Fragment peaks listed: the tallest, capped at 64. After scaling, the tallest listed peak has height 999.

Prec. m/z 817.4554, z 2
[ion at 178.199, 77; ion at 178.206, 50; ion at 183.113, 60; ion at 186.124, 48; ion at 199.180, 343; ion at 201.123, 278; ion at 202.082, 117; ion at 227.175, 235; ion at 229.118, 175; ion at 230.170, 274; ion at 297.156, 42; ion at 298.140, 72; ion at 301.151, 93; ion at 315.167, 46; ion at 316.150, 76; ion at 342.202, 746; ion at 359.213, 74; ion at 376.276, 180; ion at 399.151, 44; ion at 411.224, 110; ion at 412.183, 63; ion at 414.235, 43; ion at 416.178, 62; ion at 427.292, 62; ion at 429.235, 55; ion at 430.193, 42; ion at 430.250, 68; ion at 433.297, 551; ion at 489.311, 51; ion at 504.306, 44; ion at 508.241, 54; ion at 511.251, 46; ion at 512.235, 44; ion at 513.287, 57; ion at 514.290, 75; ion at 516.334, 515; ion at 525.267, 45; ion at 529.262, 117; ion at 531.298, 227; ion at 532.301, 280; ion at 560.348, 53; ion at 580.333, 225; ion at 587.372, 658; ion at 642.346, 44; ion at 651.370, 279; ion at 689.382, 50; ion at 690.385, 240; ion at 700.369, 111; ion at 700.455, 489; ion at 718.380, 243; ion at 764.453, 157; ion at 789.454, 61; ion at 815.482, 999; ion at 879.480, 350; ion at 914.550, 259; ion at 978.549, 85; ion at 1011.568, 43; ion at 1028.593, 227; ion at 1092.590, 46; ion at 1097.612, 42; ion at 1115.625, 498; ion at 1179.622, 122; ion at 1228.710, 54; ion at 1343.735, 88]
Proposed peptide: ILDISNVDLAM[Oxidation]GK[TMT6plex] [99%]
Error: +0.2 ppm
Matched intensity: 72%
Bond coverage: 11 of 12
Order not shown by the fragments: none
Peak annotations:
376.276  y1
433.297  y2
580.333  y3
651.370  y4
764.453  y5
879.480  y6
978.549  y7
1092.590  y8
1179.622  y9
227.175  b2
342.202  b3
516.334  y3-CH4SO
587.372  y4-CH4SO
700.455  y5-CH4SO
815.482  y6-CH4SO
914.550  y7-CH4SO
1028.593  y8-CH4SO
1115.625  y9-CH4SO
1228.710  y10-CH4SO
1343.735  y11-CH4SO
199.180  a2
297.156  int ISN-H2O
298.140  int DIS-H2O
301.151  int SNV
315.167  int ISN
316.150  int DIS
414.235  int ISNV
416.178  int SNVD
429.235  int LDIS
430.193  int DISN
230.170  tag ion

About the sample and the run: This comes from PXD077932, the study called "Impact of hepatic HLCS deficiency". The biological material was derived from Mus musculus. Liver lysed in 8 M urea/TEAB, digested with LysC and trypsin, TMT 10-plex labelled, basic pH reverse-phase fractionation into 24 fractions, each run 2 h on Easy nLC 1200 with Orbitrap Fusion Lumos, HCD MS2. Recorded for this sample: run type: fraction series; material: liver; genotype: Hlcs floxed; time: 24 h fasted; tmt mix: eGFP-injected control and iCre-injected Hlcs liver knockout; fraction: 3. Enzymatic digestion was performed using trypsin. Fragmentation was carried out by HCD, with Orbitrap Fusion Lumos as the instrument.